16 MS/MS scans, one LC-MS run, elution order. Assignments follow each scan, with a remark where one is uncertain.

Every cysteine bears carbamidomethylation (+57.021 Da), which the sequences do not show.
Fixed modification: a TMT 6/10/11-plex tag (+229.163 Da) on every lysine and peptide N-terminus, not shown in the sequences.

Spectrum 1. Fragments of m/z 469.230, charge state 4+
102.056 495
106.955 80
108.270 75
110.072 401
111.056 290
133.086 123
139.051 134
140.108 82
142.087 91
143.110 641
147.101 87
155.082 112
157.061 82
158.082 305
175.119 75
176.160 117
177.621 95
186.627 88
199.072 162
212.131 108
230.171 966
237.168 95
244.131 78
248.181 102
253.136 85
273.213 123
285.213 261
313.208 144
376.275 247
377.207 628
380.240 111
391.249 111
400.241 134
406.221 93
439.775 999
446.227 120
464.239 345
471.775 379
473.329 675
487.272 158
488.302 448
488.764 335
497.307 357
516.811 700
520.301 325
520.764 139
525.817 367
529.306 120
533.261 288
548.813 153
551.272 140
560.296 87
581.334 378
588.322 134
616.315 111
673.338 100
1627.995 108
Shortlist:
  M[+15.9949]SSEGPPRM[+15.9949]S[+79.9663]PK (prob. 99%)
Bond coverage: 6 of 11; Source protein: Ataxin-2 (Atxn2, O70305); Organism: Mus musculus; Order not shown by the fragments: E4-P6, P7-S10
Peak identities:
m/z 102.06: imm E
m/z 230.17: intact tag
m/z 237.17: y2++
m/z 376.28: y1+
m/z 377.21: b1+
m/z 400.24: b2-CH4SO+
m/z 446.23: b2-H2O+
m/z 464.24: b2+
m/z 471.78: y6-H3PO4++
m/z 473.33: y2+
m/z 487.27: b3-CH4SO+
m/z 488.76: y6-CH4SO++
m/z 520.30: y7-H3PO4++
m/z 520.76: y6++
m/z 533.26: b3-H2O+
m/z 548.81: y8-H3PO4++
m/z 551.27: b3+
m/z 616.32: b4-CH4SO+
m/z 673.34: b5-CH4SO+

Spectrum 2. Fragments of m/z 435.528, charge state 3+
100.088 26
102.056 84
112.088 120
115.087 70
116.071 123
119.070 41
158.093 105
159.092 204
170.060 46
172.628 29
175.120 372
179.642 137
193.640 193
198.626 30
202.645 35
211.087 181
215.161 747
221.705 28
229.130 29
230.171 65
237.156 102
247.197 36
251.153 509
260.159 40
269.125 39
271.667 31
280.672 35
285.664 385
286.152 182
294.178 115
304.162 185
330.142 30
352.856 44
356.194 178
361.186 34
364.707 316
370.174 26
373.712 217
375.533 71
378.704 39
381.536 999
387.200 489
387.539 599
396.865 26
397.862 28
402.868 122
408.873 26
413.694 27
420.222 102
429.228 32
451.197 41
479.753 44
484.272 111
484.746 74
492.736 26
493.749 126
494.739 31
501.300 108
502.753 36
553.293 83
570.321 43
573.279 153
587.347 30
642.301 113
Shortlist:
  RDS[+79.9663]WM[+15.9949]ER (prob. 99%)
Bond coverage: 5 of 6; Source protein: Disks large-associated protein 3 (Dlgap3, Q6PFD5); Organism: Mus musculus; Order not shown by the fragments: S3-W4
Peak identities:
m/z 102.06: imm E
m/z 112.09: imm R-NH3
m/z 158.09: y1-NH3+
m/z 159.09: imm W
m/z 175.12: y1+
m/z 193.64: b1++
m/z 230.17: intact tag
m/z 251.15: b2++
m/z 285.66: b3-H3PO4++
m/z 286.15: y2-H2O+
m/z 304.16: y2+
m/z 378.70: b4-H3PO4++
m/z 387.20: y3-CH4SO+
m/z 402.87: precursor-H3PO4+++
m/z 451.20: y3+
m/z 484.27: b2-NH3+
m/z 501.30: b2+
m/z 570.32: b3-H3PO4+
m/z 573.28: y4-CH4SO+

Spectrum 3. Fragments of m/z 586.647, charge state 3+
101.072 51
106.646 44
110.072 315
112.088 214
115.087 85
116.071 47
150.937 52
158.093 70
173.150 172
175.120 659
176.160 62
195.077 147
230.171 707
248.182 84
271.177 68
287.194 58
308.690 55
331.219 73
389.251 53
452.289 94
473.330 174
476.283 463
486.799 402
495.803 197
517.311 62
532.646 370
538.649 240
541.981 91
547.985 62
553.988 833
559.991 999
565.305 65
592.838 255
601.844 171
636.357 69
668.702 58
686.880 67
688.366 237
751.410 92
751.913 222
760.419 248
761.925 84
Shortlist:
  TQSKS[+79.9663]PDSTLR (prob. 98%)
Bond coverage: 6 of 10; Source protein: E3 ubiquitin-protein ligase MGRN1 (Mgrn1, Q9D074); Organism: Mus musculus; Order not shown by the fragments: Q2-K4, P6-D7, T9-L10
Peak identities:
m/z 101.07: imm Q
m/z 112.09: imm R-NH3
m/z 158.09: y1-NH3+
m/z 175.12: y1+
m/z 230.17: intact tag
m/z 271.18: y2-NH3+
m/z 331.22: b1+
m/z 389.25: y3+
m/z 452.29: b4++
m/z 476.28: y4+
m/z 486.80: b5-H3PO4++
m/z 553.99: precursor-H3PO4+++
m/z 592.84: b7-H3PO4++
m/z 636.36: b8-H3PO4++
m/z 686.88: b9-H3PO4++
m/z 688.37: y6+

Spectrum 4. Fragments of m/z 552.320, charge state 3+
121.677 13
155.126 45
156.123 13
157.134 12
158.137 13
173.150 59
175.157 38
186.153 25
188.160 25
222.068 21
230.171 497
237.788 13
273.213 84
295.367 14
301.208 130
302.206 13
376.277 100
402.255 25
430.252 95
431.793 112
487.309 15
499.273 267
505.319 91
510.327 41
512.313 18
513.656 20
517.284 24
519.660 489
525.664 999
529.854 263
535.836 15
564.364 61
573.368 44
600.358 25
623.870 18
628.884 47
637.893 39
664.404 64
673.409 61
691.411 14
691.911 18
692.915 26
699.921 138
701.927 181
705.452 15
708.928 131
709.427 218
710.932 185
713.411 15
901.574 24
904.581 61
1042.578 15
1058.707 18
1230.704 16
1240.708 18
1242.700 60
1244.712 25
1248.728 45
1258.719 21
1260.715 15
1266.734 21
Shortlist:
  AES[+79.9663]PVKEK (prob. 99%)
Bond coverage: 6 of 7; Source protein: Neurofilament medium polypeptide (Nefm, P08553); Organism: Mus musculus; Order not shown by the fragments: P4-V5
Peak identities:
m/z 230.17: intact tag
m/z 273.21: a1+
m/z 301.21: b1+
m/z 376.28: y1+
m/z 402.26: a2+
m/z 430.25: b2+
m/z 431.79: y3++
m/z 487.31: y2-H2O+
m/z 499.27: b3-H3PO4+
m/z 505.32: y2+
m/z 519.66: precursor-H3PO4+++
m/z 529.85: y5++
m/z 564.36: y6-H3PO4++
m/z 628.88: y7-H3PO4++
m/z 1058.71: y5+

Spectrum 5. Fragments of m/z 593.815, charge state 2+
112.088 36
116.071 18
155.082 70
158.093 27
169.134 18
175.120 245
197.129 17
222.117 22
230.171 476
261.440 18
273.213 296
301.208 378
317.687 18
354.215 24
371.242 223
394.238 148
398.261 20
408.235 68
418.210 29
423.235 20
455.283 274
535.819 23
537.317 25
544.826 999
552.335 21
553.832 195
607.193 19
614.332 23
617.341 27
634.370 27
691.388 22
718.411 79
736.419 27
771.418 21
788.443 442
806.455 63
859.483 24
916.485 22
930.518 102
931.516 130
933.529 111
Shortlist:
  APGPPS[+79.9663]PVR (prob. 99%)
Bond coverage: 6 of 8; Source protein: IQ motif and Sec7 domain 2 (Iqsec2, A0A9L6KDT1); Organism: Mus musculus; Order not shown by the fragments: P5-S6, P7-V8
Peak identities:
m/z 112.09: imm R-NH3
m/z 155.08: int. PG
m/z 158.09: y1-NH3+
m/z 169.13: int. PV-CO
m/z 175.12: y1+
m/z 197.13: int. PV
m/z 230.17: intact tag
m/z 273.21: a1+
m/z 301.21: b1+
m/z 317.69: y6-H3PO4++
m/z 354.22: y3-NH3+
m/z 371.24: y3+
m/z 398.26: b2+
m/z 455.28: b3+
m/z 537.32: y5-H3PO4+
m/z 544.83: precursor-H3PO4++
m/z 552.34: b4+
m/z 634.37: y6-H3PO4+
m/z 691.39: y7-H3PO4+
m/z 718.41: b6-H3PO4+
m/z 788.44: y8-H3PO4+

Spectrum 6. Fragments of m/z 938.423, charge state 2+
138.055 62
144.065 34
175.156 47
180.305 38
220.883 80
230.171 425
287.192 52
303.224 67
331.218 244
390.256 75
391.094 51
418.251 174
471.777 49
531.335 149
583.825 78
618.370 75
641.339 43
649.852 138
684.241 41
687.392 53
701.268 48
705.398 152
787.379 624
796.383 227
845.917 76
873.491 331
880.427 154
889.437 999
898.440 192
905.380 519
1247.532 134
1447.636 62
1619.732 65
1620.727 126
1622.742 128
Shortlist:
  TSLSSVS[+79.9663]PGRDCDVS (prob. 98%)
Bond coverage: 6 of 14; Source protein: E3 ubiquitin-protein ligase Topors (Topors, Q80Z37); Organism: Mus musculus; Order not shown by the fragments: V6-S7, P8-S15
Peak identities:
m/z 230.17: intact tag
m/z 303.22: a1+
m/z 331.22: b1+
m/z 390.26: a2+
m/z 391.09: int. DCD
m/z 418.25: b2+
m/z 531.34: b3+
m/z 618.37: b4+
m/z 649.85: b11-H3PO4++
m/z 687.39: b5-H2O+
m/z 701.27: int. PGRDCD
m/z 705.40: b5+
m/z 787.38: b13-H3PO4++
m/z 873.49: b7-H3PO4+
m/z 889.44: precursor-H3PO4++
m/z 905.38: y8+
m/z 1247.53: y12-H3PO4+

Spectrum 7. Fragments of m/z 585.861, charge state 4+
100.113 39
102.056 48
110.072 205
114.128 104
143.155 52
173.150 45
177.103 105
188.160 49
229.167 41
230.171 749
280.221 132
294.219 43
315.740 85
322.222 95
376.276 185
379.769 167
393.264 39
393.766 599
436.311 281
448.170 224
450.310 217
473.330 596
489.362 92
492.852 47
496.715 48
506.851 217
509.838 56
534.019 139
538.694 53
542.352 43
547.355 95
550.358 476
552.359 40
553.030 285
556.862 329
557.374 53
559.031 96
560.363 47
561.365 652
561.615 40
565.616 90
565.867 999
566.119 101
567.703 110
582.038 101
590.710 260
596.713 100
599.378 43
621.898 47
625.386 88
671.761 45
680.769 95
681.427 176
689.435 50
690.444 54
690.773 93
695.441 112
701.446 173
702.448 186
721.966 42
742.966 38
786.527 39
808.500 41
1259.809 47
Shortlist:
  KAQIITEKT[+79.9663]SPK (prob. 55%)
  KAQIITEKTS[+79.9663]PK (prob. 35%)
  KAQIIT[+79.9663]EKTSPK (prob. 10%)
Source protein: Reticulon-4 (Rtn4, Q99P72); Organism: Mus musculus
Peak identities under the best match:
m/z 102.06: imm E
m/z 230.17: intact tag
m/z 294.22: b1++
m/z 376.28: y1+
m/z 393.77: b3++
m/z 450.31: b4++
m/z 473.33: y2+
m/z 506.85: b5++
m/z 534.02: b8+++
m/z 542.35: y3-H2O+
m/z 557.37: b6++
m/z 560.36: y3+
m/z 561.37: precursor-H3PO4++++
m/z 561.62: precursor-H3PO4++++ M+1
m/z 621.90: b7++
m/z 701.45: int. ITEK
m/z 786.53: b3+

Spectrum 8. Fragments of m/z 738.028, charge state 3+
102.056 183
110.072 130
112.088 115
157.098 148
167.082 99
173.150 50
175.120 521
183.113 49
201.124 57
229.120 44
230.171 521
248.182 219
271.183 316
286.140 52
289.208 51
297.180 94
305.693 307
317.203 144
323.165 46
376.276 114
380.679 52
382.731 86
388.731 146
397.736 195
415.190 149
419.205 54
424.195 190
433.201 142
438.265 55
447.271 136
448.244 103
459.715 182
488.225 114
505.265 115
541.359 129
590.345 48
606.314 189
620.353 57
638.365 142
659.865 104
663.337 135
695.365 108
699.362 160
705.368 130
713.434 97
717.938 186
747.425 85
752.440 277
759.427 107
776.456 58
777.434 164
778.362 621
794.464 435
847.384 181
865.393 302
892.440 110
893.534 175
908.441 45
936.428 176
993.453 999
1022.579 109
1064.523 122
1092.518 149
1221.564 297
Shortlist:
  SMGTGDSAGVEVPSS[+79.9663]PLRR (prob. 95%)
Bond coverage: 14 of 18; Source protein: Zinc finger C3HC-type protein 1 (Zc3hc1, Q80YV2); Organism: Mus musculus; Order not shown by the fragments: P13-S15, P16-R18
Peak identities:
m/z 102.06: imm E
m/z 112.09: imm R-NH3
m/z 157.10: int. GV
m/z 175.12: y1+
m/z 201.12: int. VE-CO
m/z 229.12: int. VE
m/z 230.17: intact tag
m/z 271.18: y4++
m/z 286.14: int. GVE
m/z 289.21: a1+
m/z 305.69: y5-H3PO4++
m/z 317.20: b1+
m/z 397.74: y7-H3PO4++
m/z 447.27: y8-H3PO4++
m/z 448.24: b2+
m/z 505.27: b3+
m/z 541.36: y4+
m/z 606.31: b4+
m/z 663.34: b5+
m/z 705.37: precursor-H3PO4+++
m/z 778.36: b6+
m/z 794.46: y7-H3PO4+
m/z 847.38: b7-H2O+
m/z 865.39: b7+
m/z 892.44: y7+
m/z 893.53: y8-H3PO4+
m/z 908.44: a8+
m/z 936.43: b8+
m/z 993.45: b9+
m/z 1022.58: y9-H3PO4+
m/z 1064.52: a10+
m/z 1092.52: b10+
m/z 1221.56: b11+

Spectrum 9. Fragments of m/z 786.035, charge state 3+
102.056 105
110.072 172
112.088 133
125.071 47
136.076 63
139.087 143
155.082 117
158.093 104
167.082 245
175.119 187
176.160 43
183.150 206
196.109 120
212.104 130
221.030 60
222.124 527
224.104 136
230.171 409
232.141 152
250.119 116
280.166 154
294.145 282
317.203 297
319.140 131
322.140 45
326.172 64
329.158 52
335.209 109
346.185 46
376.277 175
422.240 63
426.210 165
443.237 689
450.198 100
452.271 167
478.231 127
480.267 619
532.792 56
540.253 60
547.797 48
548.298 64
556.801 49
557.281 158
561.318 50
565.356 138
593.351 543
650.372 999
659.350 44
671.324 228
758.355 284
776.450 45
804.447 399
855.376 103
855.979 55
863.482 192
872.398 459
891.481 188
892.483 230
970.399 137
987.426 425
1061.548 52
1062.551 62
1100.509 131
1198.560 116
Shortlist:
  SYLGPGSTS[+79.9663]PLDNSNNPNGR (prob. 75%)
  SYLGPGST[+79.9663]SPLDNSNNPNGR (prob. 20%)
Source protein: Sodium-dependent neutral amino acid transporter SLC6A17 (Slc6a17, Q8BJI1); Organism: Mus musculus
Peak identities under the best match:
m/z 112.09: imm R-NH3
m/z 136.08: imm Y
m/z 155.08: int. GP
m/z 158.09: y1-NH3+
m/z 175.12: y1+
m/z 212.10: int. NP
m/z 222.12: y4++
m/z 230.17: intact tag
m/z 232.14: y2+
m/z 317.20: b1+
m/z 326.17: int. PLD
m/z 329.16: y3-NH3+
m/z 346.19: y3+
m/z 426.21: y4-NH3+
m/z 443.24: y4+
m/z 452.27: a2+
m/z 480.27: b2+
m/z 540.25: y5-NH3+
m/z 557.28: y5+
m/z 565.36: a3+
m/z 593.35: b3+
m/z 650.37: b4+
m/z 671.32: y6+
m/z 758.36: y7+
m/z 776.45: a6+
m/z 804.45: b6+
m/z 855.38: y8-NH3+
m/z 863.48: a7+
m/z 872.40: y8+
m/z 891.48: b7+
m/z 970.40: y9-NH3+
m/z 987.43: y9+
m/z 1061.55: b9-H3PO4+
m/z 1062.55: b9-H3PO4+ M+1
m/z 1100.51: y10+

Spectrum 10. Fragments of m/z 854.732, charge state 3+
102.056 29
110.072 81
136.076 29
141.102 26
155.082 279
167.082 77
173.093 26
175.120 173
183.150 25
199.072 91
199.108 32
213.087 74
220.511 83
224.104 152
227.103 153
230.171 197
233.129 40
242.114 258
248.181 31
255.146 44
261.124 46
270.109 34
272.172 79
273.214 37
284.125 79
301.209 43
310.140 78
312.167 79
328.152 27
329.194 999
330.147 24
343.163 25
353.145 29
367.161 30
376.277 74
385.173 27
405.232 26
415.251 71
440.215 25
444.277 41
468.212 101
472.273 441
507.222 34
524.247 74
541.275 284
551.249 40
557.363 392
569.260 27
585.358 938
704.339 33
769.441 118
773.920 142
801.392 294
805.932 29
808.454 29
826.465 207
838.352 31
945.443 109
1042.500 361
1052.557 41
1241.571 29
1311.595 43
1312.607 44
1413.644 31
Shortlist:
  ANGLPSGPETAS[+79.9663]EPGSPYPDGPR (prob. 75%)
  ANGLPSGPET[+79.9663]ASEPGSPYPDGPR (prob. 20%)
Source protein: Pleckstrin homology domain-containing family A member 6 (Plekha6, Q7TQG1); Organism: Mus musculus
Peak identities under the best match:
m/z 102.06: imm E
m/z 136.08: imm Y
m/z 155.08: int. GP
m/z 173.09: int. TA
m/z 175.12: y1+
m/z 199.11: int. PE-CO
m/z 213.09: int. PD
m/z 224.10: int. PSG-H2O
m/z 227.10: int. PE
m/z 230.17: intact tag
m/z 233.13: int. PY-CO
m/z 242.11: int. PSG
m/z 255.15: y2-NH3+
m/z 261.12: int. PY
m/z 270.11: int. PDG
m/z 272.17: y2+
m/z 273.21: a1+
m/z 284.13: int. GPE
m/z 301.21: b1+
m/z 310.14: int. PET-H2O
m/z 312.17: y3-NH3+
m/z 328.15: int. PET
m/z 329.19: y3+
m/z 367.16: int. PDGP
m/z 385.17: int. GPET
m/z 415.25: b2+
m/z 444.28: a3+
m/z 468.21: int. PSGPE
m/z 472.27: b3+
m/z 524.25: y5-NH3+
m/z 541.28: y5+
m/z 557.36: a4+
m/z 569.26: int. PSGPET
m/z 585.36: b4+
m/z 704.34: y6+
m/z 769.44: b6+
m/z 801.39: y7+
m/z 808.45: b7-H2O+
m/z 826.47: b7+
m/z 945.44: y9+
m/z 1042.50: y10+
m/z 1052.56: b9+
m/z 1311.60: y13-H3PO4+
m/z 1312.61: y13-H3PO4+ M+1

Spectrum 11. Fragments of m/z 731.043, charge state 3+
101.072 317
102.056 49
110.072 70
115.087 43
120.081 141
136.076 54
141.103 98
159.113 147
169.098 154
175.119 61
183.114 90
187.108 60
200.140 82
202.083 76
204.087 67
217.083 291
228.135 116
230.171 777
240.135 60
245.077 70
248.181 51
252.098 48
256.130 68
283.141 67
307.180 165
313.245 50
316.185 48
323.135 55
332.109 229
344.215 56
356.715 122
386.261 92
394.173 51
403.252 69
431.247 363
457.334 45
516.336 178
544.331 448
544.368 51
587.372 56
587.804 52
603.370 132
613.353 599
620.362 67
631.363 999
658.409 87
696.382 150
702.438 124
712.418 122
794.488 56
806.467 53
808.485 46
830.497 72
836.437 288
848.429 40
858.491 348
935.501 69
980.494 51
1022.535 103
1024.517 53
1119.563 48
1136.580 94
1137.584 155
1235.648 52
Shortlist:
  GGSISVQVNSVKFDS[+79.9663]E (prob. 99%)
Bond coverage: 6 of 15; Source protein: Nucleolar and coiled-body phosphoprotein 1 (Nolc1, E9Q5C9); Organism: Mus musculus; Order not shown by the fragments: G1-G2, V6-Q7, V8-S15
Peak identities:
m/z 101.07: imm Q
m/z 102.06: imm E
m/z 120.08: imm F
m/z 159.11: int. SV-CO
m/z 169.10: int. SV-H2O
m/z 187.11: int. SV
m/z 200.14: int. VQ-CO
m/z 202.08: int. NS
m/z 217.08: y2-H3PO4+
m/z 228.14: int. VQ
m/z 230.17: intact tag
m/z 332.11: y3-H3PO4+
m/z 344.22: b2+
m/z 403.25: a3+
m/z 431.25: b3+
m/z 457.33: int. VK
m/z 516.34: a4+
m/z 544.33: b4+
m/z 544.37: int. SVK
m/z 603.37: a5+
m/z 613.35: b5-H2O+
m/z 620.36: int. KFD
m/z 631.36: b5+
m/z 658.41: int. NSVK
m/z 712.42: b6-H2O+
m/z 830.50: a7+
m/z 836.44: y5-H3PO4+
m/z 858.49: b7+
m/z 935.50: y6-H3PO4+
m/z 1022.54: b15++
m/z 1136.58: y8-H3PO4+
m/z 1235.65: y9-H3PO4+

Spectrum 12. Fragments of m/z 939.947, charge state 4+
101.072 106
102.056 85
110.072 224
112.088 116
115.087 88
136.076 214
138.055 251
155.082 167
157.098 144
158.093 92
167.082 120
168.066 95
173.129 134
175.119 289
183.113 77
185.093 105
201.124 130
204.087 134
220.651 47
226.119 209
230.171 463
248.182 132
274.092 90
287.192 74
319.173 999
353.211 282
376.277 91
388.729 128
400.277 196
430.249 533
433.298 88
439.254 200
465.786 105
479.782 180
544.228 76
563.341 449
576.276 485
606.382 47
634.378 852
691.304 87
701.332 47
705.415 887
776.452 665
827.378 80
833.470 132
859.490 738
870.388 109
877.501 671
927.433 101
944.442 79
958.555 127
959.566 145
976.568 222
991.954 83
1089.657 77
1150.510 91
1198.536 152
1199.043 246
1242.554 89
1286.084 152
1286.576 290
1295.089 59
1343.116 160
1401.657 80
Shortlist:
  GLYAAATVISSPSTEELS[+79.9663]HDQGDRASLDAADSGR (prob. 35%)
  GLYAAATVISSPSTEELSHDQGDRAS[+79.9663]LDAADSGR (prob. 25%)
  GLYAAATVISS[+79.9663]PSTEELSHDQGDRASLDAADSGR (prob. 15%)
  GLYAAATVISSPS[+79.9663]TEELSHDQGDRASLDAADSGR (prob. 5%)
  none of these (prob. 20%)
Peak identities under the best match:
m/z 101.07: imm Q
m/z 102.06: imm E
m/z 110.07: imm H
m/z 112.09: imm R-NH3
m/z 136.08: imm Y
m/z 157.10: int. SP-CO
m/z 158.09: y1-NH3+
m/z 167.08: int. SP-H2O
m/z 173.13: int. TV-CO
m/z 175.12: y1+
m/z 183.11: int. TV-H2O
m/z 185.09: int. SP
m/z 201.12: int. TV
m/z 230.17: intact tag
m/z 287.19: b1+
m/z 319.17: y3+
m/z 400.28: b2+
m/z 544.23: int. PSTEE
m/z 563.34: b3+
m/z 576.28: y6+
m/z 606.38: a4+
m/z 634.38: b4+
m/z 691.30: y7+
m/z 705.42: b5+
m/z 776.45: b6+
m/z 859.49: b7-H2O+
m/z 870.39: y17-H3PO4++
m/z 877.50: b7+
m/z 944.44: y10-H2O+
m/z 958.56: b8-H2O+
m/z 959.57: b8-H2O+ M+1
m/z 976.57: b8+
m/z 1089.66: b9+
m/z 1198.54: y23-H3PO4++
m/z 1199.04: y23-H3PO4++ M+1

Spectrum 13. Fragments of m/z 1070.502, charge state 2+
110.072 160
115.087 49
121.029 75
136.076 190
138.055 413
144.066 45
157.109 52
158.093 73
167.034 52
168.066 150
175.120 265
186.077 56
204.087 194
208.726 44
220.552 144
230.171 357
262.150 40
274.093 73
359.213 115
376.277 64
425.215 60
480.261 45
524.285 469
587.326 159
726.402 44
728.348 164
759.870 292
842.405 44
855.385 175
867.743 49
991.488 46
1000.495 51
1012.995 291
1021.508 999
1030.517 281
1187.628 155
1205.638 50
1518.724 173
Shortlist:
  ELDRFS[+79.9663]LDSEDVYSR (prob. 90%)
  ELDRFSLDS[+79.9663]EDVYSR (prob. 10%)
Bond coverage: 7 of 14; Source protein: SH3 and multiple ankyrin repeat domains protein 2 (Shank2, Q80Z38); Organism: Mus musculus; Order not shown by the fragments: L2-D3, R4-D8, S9-D11
Peak identities under the best match:
m/z 136.08: imm Y
m/z 157.11: y1-H2O+
m/z 158.09: y1-NH3+
m/z 175.12: y1+
m/z 230.17: intact tag
m/z 262.15: y2+
m/z 359.21: b1+
m/z 425.22: y3+
m/z 524.29: y4+
m/z 587.33: b3+
m/z 726.40: b4-NH3+
m/z 728.35: y12-H3PO4++
m/z 759.87: b11-H3PO4++
m/z 842.41: y14-H3PO4++
m/z 855.39: y7+
m/z 1021.51: precursor-H3PO4++
m/z 1187.63: b8-H3PO4+
m/z 1518.72: b11-H3PO4+

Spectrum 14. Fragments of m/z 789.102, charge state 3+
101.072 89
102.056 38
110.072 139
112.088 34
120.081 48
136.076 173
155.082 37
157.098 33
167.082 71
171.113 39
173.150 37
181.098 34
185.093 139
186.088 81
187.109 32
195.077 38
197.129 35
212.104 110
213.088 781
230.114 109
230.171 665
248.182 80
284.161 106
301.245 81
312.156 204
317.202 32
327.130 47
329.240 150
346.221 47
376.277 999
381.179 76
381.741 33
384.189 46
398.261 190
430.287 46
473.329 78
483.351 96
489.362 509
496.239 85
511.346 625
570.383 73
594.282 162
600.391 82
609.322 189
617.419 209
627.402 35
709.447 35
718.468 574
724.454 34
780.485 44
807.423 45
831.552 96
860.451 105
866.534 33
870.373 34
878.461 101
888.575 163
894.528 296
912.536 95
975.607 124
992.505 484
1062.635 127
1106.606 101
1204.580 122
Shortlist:
  VS[+79.9663]LPTANPDVSSGITQIK (prob. 99%)
Bond coverage: 15 of 17; Source protein: Metabotropic glycine receptor (Gpr158, Q8C419); Organism: Mus musculus; Order not shown by the fragments: P4-T5, P8-D9
Peak identities:
m/z 101.07: imm Q
m/z 171.11: int. GI
m/z 185.09: int. PD-CO
m/z 186.09: int. AN
m/z 187.11: int. VS
m/z 212.10: int. NP
m/z 213.09: int. PD
m/z 230.11: int. TQ
m/z 230.17: intact tag
m/z 301.25: a1+
m/z 312.16: int. PDV
m/z 327.13: int. NPD
m/z 329.24: b1+
m/z 376.28: y1+
m/z 384.19: int. PTAN
m/z 398.26: b2-H3PO4+
m/z 489.36: y2+
m/z 496.24: b2+
m/z 511.35: b3-H3PO4+
m/z 600.39: y3-NH3+
m/z 609.32: b3+
m/z 617.42: y3+
m/z 709.45: b5-H3PO4+
m/z 718.47: y4+
m/z 780.49: b6-H3PO4+
m/z 807.42: b5+
m/z 831.55: y5+
m/z 860.45: b6-H2O+
m/z 878.46: b6+
m/z 888.58: y6+
m/z 894.53: b7-H3PO4+
m/z 975.61: y7+
m/z 992.51: b7+
m/z 1062.64: y8+
m/z 1106.61: b9-H3PO4+
m/z 1204.58: b9+

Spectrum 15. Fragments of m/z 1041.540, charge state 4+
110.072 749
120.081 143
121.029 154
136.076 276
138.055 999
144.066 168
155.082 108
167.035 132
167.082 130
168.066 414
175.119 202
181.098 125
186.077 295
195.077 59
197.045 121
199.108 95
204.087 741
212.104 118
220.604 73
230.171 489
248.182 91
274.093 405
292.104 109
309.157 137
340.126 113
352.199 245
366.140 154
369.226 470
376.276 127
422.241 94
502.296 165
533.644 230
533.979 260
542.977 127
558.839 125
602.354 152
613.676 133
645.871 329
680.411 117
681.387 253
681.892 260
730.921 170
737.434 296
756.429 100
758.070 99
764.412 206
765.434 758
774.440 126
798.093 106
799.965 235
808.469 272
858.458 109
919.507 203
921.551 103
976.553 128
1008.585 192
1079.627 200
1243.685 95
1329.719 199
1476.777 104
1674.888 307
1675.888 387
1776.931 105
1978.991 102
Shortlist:
  SAEKELSSAVS[+79.9663]PPNLHSDTPTFSYASLAGPTIPPR (prob. 90%)
  SAEKELSSAVSPPNLHSDT[+79.9663]PTFSYASLAGPTIPPR (prob. 5%)
Bond coverage: 17 of 34; Source protein: Microtubule-associated protein 1A (Map1a, Q9QYR6); Organism: Mus musculus; Order not shown by the fragments: S1-E5, S11-T19, P20-T21, S23-Y24, P30-I32
Peak identities under the best match:
m/z 110.07: imm H
m/z 120.08: imm F
m/z 136.08: imm Y
m/z 155.08: int. GP
m/z 175.12: y1+
m/z 181.10: int. TP-H2O
m/z 199.11: int. TP
m/z 212.10: int. PN
m/z 230.17: intact tag
m/z 309.16: int. PPN
m/z 340.13: int. HSD
m/z 352.20: y3-NH3+
m/z 369.23: y3+
m/z 422.24: int. PPNL
m/z 502.30: b5++
m/z 558.84: b6++
m/z 602.35: b7++
m/z 645.87: b8++
m/z 680.41: y6+
m/z 681.39: b9++
m/z 681.89: b9++ M+1
m/z 730.92: b10++
m/z 737.43: y7+
m/z 765.43: b11-H3PO4++
m/z 808.47: y8+
m/z 919.51: b14-H3PO4++
m/z 921.55: y9+
m/z 1008.59: y10+
m/z 1079.63: y11+
m/z 1329.72: y13+
m/z 1476.78: y14+
m/z 1674.89: y16+
m/z 1675.89: y16+ M+1

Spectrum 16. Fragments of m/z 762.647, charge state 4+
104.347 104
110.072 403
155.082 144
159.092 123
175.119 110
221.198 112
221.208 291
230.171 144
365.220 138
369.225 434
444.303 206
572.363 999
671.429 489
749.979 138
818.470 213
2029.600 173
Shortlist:
  TLQVM[+15.9949]PPPAPGPLLASWHGGTGTS[+79.9663]PPR (prob. 40%)
  TLQVM[+15.9949]PPPAPGPLLAS[+79.9663]WHGGTGTSPPR (prob. 10%)
  TLQVM[+15.9949]PPPAPGPLLASWHGGT[+79.9663]GTSPPR (prob. 5%)
  none of these (prob. 45%)
Peak identities under the best match:
m/z 110.07: imm H
m/z 155.08: int. PG
m/z 159.09: imm W
m/z 175.12: y1+
m/z 230.17: intact tag
m/z 365.22: int. PGPL
m/z 369.23: y3+
m/z 444.30: b2+
m/z 572.36: b3+
m/z 671.43: b4+
m/z 818.47: b5+

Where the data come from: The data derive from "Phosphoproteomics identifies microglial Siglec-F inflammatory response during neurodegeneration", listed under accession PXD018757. In terms of species, the sample is from Mus musculus. Conditions of this sample: method: TMT labelled, phosphopeptide enrichment, LC-MS/MS. Enzyme: trypsin. Fragmentation | HCD.